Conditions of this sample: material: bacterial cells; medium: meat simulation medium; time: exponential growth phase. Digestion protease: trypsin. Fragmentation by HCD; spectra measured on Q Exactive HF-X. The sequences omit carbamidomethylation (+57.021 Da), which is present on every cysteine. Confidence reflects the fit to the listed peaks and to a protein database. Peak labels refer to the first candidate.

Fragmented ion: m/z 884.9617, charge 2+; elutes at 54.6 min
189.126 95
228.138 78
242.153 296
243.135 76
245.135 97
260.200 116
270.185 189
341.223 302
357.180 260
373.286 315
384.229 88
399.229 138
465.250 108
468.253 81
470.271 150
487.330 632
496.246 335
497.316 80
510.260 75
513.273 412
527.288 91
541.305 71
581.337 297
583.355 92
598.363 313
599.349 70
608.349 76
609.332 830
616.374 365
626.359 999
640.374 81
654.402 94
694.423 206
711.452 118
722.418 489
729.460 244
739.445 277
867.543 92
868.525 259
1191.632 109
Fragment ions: {"189.126": "y2 +VA", "242.153": "b2 +LQ", "341.223": "b3 +V", "583.355": "b5 +IE"}
First choice: LQVIEAPLEAENGSEVA - 90%
Modifications: none
Molecular formula: C76H125N19O29
Calculated mass: 1767.8891 Da
Share of listed intensity explained: 9%
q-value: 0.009
Protein match: Methionine--tRNA ligase (metG, A0AAW8R6U2)
Protein's organism: Carnobacterium divergens
Observed mass: 1767.909 Da
Order not shown by the fragments: L1-Q2, I4-E5, A6-E15, V16-A17